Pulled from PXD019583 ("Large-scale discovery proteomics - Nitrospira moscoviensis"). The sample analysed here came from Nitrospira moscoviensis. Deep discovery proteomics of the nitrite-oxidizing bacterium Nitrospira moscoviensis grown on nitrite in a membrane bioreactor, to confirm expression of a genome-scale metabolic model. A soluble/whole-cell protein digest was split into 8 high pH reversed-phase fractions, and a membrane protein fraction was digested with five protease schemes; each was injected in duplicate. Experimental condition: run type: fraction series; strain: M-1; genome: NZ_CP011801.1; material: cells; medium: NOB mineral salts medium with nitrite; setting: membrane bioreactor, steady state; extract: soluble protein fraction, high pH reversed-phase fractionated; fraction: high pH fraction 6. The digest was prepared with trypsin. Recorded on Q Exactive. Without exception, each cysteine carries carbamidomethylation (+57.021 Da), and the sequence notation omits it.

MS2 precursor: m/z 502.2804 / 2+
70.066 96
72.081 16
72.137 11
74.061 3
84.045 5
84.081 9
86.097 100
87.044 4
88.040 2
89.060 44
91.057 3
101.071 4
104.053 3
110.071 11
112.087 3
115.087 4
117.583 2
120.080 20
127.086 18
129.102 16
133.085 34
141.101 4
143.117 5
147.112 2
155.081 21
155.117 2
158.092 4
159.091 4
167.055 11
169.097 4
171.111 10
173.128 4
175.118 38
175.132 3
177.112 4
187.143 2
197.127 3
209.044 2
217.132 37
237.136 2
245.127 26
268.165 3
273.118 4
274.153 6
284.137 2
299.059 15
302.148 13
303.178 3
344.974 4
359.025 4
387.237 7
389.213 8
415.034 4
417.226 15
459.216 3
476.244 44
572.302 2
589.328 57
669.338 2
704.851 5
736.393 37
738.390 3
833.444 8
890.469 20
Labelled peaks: imm(P) at 70.066 | imm(V) at 72.081 | imm(L/I) at 86.097 | imm(D) at 88.040 | imm(R-NH3) at 112.087 | imm(F) at 120.080 | int. GP-CO at 127.086 | a2 at 143.117 | int. GP at 155.081 | y1-NH3 at 158.092 | b2 at 171.111 | y1 at 175.118 | int. PF-CO at 217.132 | int. PF at 245.127 | b3 at 268.165 | y2-NH3 at 273.118 | int. GPF at 302.148 | y3 at 389.213 | y7++ at 417.226 | y4-NH3 at 459.216 | y4 at 476.244 | y5-NH3 at 572.302 | y5 at 589.328 | y6 at 736.393 | y7 at 833.444 | y8 at 890.469
Putative IDs:
- IGPFLSVDR: 99%
Formula: C46H74N12O13 | Matched intensity: 71% | Bonds covered: 7 of 8 | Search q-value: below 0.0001 | Species: Nitrospira moscoviensis | Stretches of unproven order: V7-D8